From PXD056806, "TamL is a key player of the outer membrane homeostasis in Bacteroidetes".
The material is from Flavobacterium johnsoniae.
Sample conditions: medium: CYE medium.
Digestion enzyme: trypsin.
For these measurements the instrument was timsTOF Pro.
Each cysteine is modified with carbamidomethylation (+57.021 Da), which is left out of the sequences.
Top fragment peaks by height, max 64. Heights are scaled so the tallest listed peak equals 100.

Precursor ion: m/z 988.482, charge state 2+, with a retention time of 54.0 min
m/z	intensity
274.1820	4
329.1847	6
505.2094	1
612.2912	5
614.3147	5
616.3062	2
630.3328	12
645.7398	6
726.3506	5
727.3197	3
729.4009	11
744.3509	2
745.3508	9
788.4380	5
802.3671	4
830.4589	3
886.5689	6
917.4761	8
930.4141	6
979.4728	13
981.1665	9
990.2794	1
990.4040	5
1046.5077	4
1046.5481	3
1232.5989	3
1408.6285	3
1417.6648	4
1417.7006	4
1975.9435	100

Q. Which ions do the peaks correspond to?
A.
  274.18 y2
  329.18 b4
  630.33 y5
  726.35 b8-H2O
  727.32 b8-NH3
  729.40 y6
  744.35 b8
  830.46 y7
  917.48 y8
  930.41 b9
  979.47 precursor-H2O 2+
  1046.51 y9
  1232.60 y10
  1417.66 y12
  1975.94 precursor

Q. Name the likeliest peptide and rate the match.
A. AGISETGQWESTVQNNVR
Estimated probability: 99%
Competing matches: none

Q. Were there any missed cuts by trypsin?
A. No site was missed.